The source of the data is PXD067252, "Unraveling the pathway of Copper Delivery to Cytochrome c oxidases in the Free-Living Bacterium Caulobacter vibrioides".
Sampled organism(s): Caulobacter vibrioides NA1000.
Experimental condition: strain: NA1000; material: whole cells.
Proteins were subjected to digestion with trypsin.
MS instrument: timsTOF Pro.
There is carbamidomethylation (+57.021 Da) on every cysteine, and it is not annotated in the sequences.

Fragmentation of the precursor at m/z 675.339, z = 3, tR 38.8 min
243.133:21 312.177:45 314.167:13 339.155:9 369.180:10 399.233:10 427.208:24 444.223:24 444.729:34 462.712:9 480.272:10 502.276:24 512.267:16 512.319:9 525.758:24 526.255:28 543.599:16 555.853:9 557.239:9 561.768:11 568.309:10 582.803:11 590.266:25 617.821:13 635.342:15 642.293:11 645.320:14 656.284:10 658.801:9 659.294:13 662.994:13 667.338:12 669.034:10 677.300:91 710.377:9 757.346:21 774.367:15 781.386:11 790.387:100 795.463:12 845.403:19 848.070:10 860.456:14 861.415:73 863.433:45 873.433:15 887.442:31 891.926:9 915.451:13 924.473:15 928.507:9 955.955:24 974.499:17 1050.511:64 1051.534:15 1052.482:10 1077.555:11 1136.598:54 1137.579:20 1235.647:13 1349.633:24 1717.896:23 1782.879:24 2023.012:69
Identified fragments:
m/z 243.133: b2
m/z 312.177: y2
m/z 339.155: y5++
m/z 399.233: EIR internal
m/z 427.208: y3
m/z 444.223: b7++
m/z 512.319: b4
m/z 525.758: b8++
m/z 526.255: b8++ 13C
m/z 590.266: y4
m/z 617.821: b10++
m/z 659.294: y5-H2O
m/z 677.300: y5
m/z 790.387: y6
m/z 861.415: y7
m/z 887.442: b7
m/z 955.955: y15++
m/z 974.499: y8
m/z 1050.511: b8
m/z 1137.579: y9
Likeliest peptide: IEIRPMM[+15.9949]YLALSYDHR - 50% or IEIRPM[+15.9949]MYLALSYDHR - 50%
Same sequence; the site is what is uncertain.